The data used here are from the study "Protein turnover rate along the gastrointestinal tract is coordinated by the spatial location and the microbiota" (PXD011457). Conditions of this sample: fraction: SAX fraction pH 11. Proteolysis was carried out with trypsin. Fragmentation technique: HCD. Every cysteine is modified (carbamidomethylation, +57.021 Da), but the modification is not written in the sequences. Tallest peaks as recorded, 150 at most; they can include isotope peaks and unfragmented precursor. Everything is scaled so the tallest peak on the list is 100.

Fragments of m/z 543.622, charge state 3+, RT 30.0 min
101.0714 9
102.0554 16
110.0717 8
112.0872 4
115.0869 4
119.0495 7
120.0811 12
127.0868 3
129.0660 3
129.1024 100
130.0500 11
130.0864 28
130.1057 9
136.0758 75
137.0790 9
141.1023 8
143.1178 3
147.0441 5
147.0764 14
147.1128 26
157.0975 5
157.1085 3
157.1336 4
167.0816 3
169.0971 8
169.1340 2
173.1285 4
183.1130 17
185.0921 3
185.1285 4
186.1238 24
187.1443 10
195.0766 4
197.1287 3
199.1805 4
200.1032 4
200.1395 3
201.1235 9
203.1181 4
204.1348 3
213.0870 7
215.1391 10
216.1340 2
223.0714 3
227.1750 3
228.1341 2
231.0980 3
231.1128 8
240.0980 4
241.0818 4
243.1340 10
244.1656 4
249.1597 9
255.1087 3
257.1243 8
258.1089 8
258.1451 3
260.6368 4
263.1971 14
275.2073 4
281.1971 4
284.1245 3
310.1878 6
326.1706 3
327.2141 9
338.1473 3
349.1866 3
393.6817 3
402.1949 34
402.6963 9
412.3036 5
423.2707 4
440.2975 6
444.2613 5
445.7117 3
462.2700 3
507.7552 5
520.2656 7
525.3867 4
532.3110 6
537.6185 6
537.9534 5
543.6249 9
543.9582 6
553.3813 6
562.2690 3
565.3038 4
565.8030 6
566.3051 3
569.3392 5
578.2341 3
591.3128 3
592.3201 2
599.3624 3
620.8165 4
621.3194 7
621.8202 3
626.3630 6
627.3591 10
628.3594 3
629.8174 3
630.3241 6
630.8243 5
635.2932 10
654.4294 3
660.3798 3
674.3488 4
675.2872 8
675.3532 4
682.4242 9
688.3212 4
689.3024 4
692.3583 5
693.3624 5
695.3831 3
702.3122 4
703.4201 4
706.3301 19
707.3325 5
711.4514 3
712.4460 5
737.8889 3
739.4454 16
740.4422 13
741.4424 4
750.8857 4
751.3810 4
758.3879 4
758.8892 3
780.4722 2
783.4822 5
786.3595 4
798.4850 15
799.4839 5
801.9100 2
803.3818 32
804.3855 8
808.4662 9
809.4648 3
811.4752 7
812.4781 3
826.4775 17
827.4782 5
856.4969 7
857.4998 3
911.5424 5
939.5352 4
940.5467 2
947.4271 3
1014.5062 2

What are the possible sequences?
IGRIIEGSPADRCGK
Posterior probability: 0.99
Also possible: n/a

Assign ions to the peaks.
imm(E) 102.0554; imm(R-NH3) 112.0872; y1-H2O 129.1024; y1-NH3 130.0864; y1-H2O isotope 130.1057; a2 143.1178; y1 147.1128; y2-H2O 186.1238; y2 204.1348; y4++ 260.6368; internal PAD 284.1245; b3-NH3 310.1878; b3 327.2141; y7-NH3++ 393.6817; y7++ 402.1949; y7++ isotope 402.6963; a4 412.3036; b4-NH3 423.2707; b4 440.2975; y8++ 445.7117; b9++ 462.2700; y4 520.2656; a5 525.3867; p-H2O+++ 537.6185; p-H2O+++ isotope 537.9534; p+++ 543.6249; p+++ isotope 543.9582; b5 553.3813; y5 635.2932; a6 654.4294; b6 682.4242; y6-H2O 688.3212; y6-NH3 689.3024; y6 706.3301; y6 isotope 707.3325; a7 711.4514; b7 739.4454; y14++ 758.3879; y14++ isotope 758.8892; y7-NH3 786.3595; a8 798.4850; a8 isotope 799.4839; y7 803.3818; y7 isotope 804.3855; b8-H2O 808.4662; b8-H2O isotope 809.4648; b8 826.4775; b8 isotope 827.4782; y9 947.4271
Probably co-isolated: ANRTALLAQQ, 2+, precursor 543.31. Ions: y1 147.0764; b6 627.3591; b7 740.4422; b8 811.4752; b9 939.5352